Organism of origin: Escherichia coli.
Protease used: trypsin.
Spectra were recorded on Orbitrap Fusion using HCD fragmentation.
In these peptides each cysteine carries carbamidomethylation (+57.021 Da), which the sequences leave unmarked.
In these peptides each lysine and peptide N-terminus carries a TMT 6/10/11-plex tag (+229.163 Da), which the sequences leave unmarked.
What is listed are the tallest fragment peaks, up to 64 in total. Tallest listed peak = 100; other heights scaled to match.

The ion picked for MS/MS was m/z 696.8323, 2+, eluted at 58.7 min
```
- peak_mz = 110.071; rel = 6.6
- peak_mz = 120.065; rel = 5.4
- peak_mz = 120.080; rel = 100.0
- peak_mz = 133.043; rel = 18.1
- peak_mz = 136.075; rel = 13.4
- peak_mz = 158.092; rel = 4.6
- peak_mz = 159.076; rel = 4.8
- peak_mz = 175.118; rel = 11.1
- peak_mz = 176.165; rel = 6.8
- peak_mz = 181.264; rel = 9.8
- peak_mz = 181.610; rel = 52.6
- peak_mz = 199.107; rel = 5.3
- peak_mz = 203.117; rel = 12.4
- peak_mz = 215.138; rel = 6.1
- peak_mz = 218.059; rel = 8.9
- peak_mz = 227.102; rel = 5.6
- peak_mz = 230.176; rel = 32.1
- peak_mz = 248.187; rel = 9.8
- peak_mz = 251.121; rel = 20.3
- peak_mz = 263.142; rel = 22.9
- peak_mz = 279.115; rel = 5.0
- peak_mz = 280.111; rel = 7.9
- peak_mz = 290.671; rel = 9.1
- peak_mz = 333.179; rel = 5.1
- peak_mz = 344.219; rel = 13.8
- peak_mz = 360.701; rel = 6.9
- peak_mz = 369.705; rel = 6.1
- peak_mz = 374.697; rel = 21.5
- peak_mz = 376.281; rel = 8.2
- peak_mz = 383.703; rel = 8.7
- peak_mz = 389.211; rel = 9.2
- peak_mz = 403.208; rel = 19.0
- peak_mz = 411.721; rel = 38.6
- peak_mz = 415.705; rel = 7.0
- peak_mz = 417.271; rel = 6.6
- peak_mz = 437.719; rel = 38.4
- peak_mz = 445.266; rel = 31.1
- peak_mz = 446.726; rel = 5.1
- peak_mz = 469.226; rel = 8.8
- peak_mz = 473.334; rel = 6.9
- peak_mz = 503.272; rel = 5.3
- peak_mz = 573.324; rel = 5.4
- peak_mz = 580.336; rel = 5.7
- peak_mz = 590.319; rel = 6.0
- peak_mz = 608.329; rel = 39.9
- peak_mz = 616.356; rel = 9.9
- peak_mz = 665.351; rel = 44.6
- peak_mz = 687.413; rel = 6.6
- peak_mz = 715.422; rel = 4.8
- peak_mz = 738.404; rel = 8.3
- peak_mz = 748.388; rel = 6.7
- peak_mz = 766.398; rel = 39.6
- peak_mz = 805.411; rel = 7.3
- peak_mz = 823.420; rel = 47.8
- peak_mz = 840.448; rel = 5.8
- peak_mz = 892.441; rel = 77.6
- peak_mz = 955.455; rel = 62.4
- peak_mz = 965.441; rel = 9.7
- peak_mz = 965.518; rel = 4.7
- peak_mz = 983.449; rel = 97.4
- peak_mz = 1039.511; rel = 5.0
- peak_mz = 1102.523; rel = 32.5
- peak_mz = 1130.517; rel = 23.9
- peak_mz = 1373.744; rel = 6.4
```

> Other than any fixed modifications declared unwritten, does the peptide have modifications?
None.

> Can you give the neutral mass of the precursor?
The calculation (m/z − 1.00728) × 2 returns 1391.650 Da.

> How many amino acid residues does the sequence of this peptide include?
Residue count: 10.

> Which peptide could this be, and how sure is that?
NTYGTGCFML (99%)

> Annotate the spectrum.
120.080 [Imm-F] | 133.043 [Imm-C(cam)] | 136.075 [Imm-Y] | 159.076 [internal GT] | 218.059 [internal GC] | 251.121 [internal FM-CO] | 263.142 [y(2)] | 279.115 [internal FM] | 344.219 [b(1)] | 417.271 [a(2)] | 445.266 [b(2)] | 580.336 [a(3)] | 590.319 [b(3)-H2O] | 608.329 [b(3)] | 665.351 [b(4)] | 738.404 [a(5)] | 748.388 [b(5)-H2O] | 766.398 [b(5)] | 805.411 [b(6)-H2O] | 823.420 [b(6)] | 955.455 [a(7)] | 965.441 [b(7)-H2O] | 983.449 [b(7)] | 1102.523 [a(8)] | 1130.517 [b(8)]

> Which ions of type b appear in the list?
b1, b2, b3, b4, b5, b6, b7 and b8.

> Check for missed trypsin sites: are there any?
There are none.

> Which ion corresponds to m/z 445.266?
The peak at m/z 445.266 belongs to b(2), i.e. the first 2 residues (NT), charge 1+.

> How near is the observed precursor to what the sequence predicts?
m/z calculated: 696.8281. Resulting error: +6.0 ppm.